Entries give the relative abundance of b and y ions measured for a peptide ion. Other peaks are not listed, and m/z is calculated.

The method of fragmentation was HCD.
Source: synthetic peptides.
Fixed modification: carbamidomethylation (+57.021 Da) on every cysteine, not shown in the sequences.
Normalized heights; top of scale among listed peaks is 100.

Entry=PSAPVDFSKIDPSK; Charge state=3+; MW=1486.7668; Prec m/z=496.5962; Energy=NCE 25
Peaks
(331.198, 100) = y(3)+
(579.295, 80) = b(11)++
(616.830, 66) = y(11)++
(695.864, 58) = y(13)++
(652.348, 37) = y(12)++
(461.256, 19) = y(8)++
(185.092, 18) = b(2)+
(567.277, 16) = b(6)+
(256.129, 15) = b(3)+
(147.113, 11) = y(1)+
(559.309, 11) = y(5)+
(774.436, 9) = y(7)+
(671.338, 7) = b(13)++
(234.145, 6) = y(2)+
(687.404, 6) = y(6)+
(1036.531, 6) = y(9)+
(452.250, 5) = b(5)+
(446.225, 4) = y(4)+
(518.769, 4) = y(9)++
(714.346, 4) = b(7)+
(801.378, 4) = b(8)+
(387.721, 2) = y(7)++
(921.504, 2) = y(8)+
(1135.599, 2) = y(10)+
(1157.584, 2) = b(11)+
(344.205, 1) = y(6)++
(521.782, 1) = b(10)++
(627.822, 1) = b(12)++

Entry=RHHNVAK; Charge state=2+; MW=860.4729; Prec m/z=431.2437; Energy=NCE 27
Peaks
(322.672, 100) = b(5)++
(273.138, 76) = b(4)++
(358.191, 48) = b(6)++
(218.150, 47) = y(2)+
(715.375, 46) = b(6)+
(644.338, 40) = b(5)+
(147.113, 36) = y(1)+
(545.269, 20) = b(4)+
(294.167, 15) = b(2)+
(317.218, 9) = y(3)+
(568.320, 9) = y(5)+
(705.379, 6) = y(6)+
(353.193, 2) = y(6)++

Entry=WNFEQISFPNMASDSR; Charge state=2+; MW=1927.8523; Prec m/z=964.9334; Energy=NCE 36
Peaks
(877.383, 100) = y(8)+
(1111.484, 97) = y(10)+
(262.151, 96) = y(2)+
(301.130, 51) = b(2)+
(1224.568, 43) = y(11)+
(1024.452, 32) = y(9)+
(175.119, 15) = y(1)+
(1352.626, 14) = y(12)+
(448.198, 13) = b(3)+
(577.241, 12) = b(4)+
(535.247, 11) = y(5)+
(1481.669, 10) = y(13)+
(464.210, 9) = y(4)+
(666.288, 9) = y(6)+
(780.331, 9) = y(7)+

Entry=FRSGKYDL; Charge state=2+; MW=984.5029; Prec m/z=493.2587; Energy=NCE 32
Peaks
(427.711, 100) = b(7)++
(576.325, 86) = b(5)+
(370.198, 35) = b(6)++
(247.129, 33) = y(2)+
(739.389, 29) = b(6)+
(854.416, 20) = b(7)+
(132.102, 15) = y(1)+
(448.230, 11) = b(4)+
(304.177, 9) = b(2)+
(682.341, 6) = y(6)+
(288.666, 5) = b(5)++
(410.192, 4) = y(3)+
(391.209, 3) = b(3)+
(538.287, 2) = y(4)+
(595.309, 1) = y(5)+

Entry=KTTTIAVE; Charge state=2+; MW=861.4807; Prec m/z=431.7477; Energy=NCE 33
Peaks
(148.060, 100) = y(1)+
(616.366, 43) = b(6)+
(247.129, 26) = y(2)+
(545.329, 21) = b(5)+
(432.245, 8) = b(4)+
(715.435, 7) = b(7)+
(230.150, 3) = b(2)+
(331.198, 2) = b(3)+
(431.250, 1) = y(4)+

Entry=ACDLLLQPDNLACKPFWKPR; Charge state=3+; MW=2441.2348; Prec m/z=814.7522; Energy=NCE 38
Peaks
(347.102, 100) = b(3)+
(830.467, 99) = y(6)+
(272.172, 42) = y(2)+
(1189.630, 40) = y(9)+
(1118.593, 38) = y(8)+
(232.075, 33) = b(2)+
(175.119, 30) = y(1)+
(400.267, 20) = y(3)+
(460.186, 20) = b(4)+
(958.562, 19) = y(7)+
(814.922, 18) = y(13)++
(1628.837, 18) = y(13)+
(573.270, 9) = b(5)+
(586.346, 9) = y(4)+
(1416.757, 9) = y(11)+
(1302.714, 8) = y(10)+
(733.414, 7) = y(5)+
(1531.784, 7) = y(12)+
(1612.782, 6) = b(14)+
(814.413, 5) = b(7)+

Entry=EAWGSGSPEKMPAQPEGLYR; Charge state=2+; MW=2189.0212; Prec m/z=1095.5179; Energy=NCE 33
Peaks
(1030.532, 100) = y(9)+
(734.383, 36) = y(6)+
(1161.572, 30) = y(10)+
(1515.762, 24) = y(13)+
(995.478, 18) = y(18)++
(1160.504, 15) = b(11)+
(508.288, 14) = y(4)+
(902.438, 13) = y(17)++
(1289.667, 12) = y(11)+
(758.385, 9) = y(13)++
(175.119, 6) = y(1)+
(675.273, 6) = b(7)+
(873.928, 6) = y(16)++
(1030.997, 6) = y(19)++
(933.479, 5) = y(8)+
(862.442, 4) = y(7)+
(444.188, 3) = b(4)+
(801.901, 3) = y(14)++
(830.412, 3) = y(15)++
(901.369, 3) = b(9)+
(1456.653, 3) = b(14)+
(1659.816, 3) = y(15)+
(338.182, 2) = y(2)+
(387.166, 2) = b(3)+
(1418.710, 2) = y(12)+
(531.220, 1) = b(5)+
(588.241, 1) = b(6)+
(1029.464, 1) = b(10)+
(1328.594, 1) = b(13)+
(1602.794, 1) = y(14)+